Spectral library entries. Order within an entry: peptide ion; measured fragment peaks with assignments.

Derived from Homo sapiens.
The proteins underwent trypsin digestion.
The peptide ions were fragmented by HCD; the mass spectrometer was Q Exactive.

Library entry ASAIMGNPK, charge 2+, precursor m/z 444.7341
131.082	5	a2
157.133	3	?
159.076	5	b2
167.081	2	?
210.026	4	?
212.103	9	b3-18
230.114	2	b3
233.095	1	?
244.165	4	y2
315.203	2	?
359.028	8	?
415.229	7	y4
443.041	100	?
546.271	16	y5
548.268	2	?
659.352	8	y6
730.390	6	y7
817.422	2	y8
Confidence in the match: high

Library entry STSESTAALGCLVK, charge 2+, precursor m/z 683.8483
110.073	17	?
116.072	15	?
120.082	32	?
129.103	48	y1-18
130.088	26	y1-17
136.076	18	?
143.083	27	internal-AA
147.114	45	y1
159.093	27	?
161.093	40	a2
170.061	15	?
171.078	33	b2-18
173.130	24	?
178.055	33	?
189.088	77	b2
199.073	13	internal-SE-18
217.084	40	internal-SE
227.104	15	?
240.100	19	?
246.184	14	y2
258.111	48	b3-18
298.120	14	?
369.145	17	?
387.155	33	b4-18
405.166	16	b4
445.120	16	?
519.301	54	y5
580.809	21	y12-18^2
583.781	20	?
588.294	13	?
632.386	43	y6
686.069	33	?
703.423	71	y7
774.461	62	y8
804.354	14	?
827.363	19	?
875.509	52	y9
962.541	100	y10
1091.591	32	y11
1178.621	68	y12
Confidence in the match: high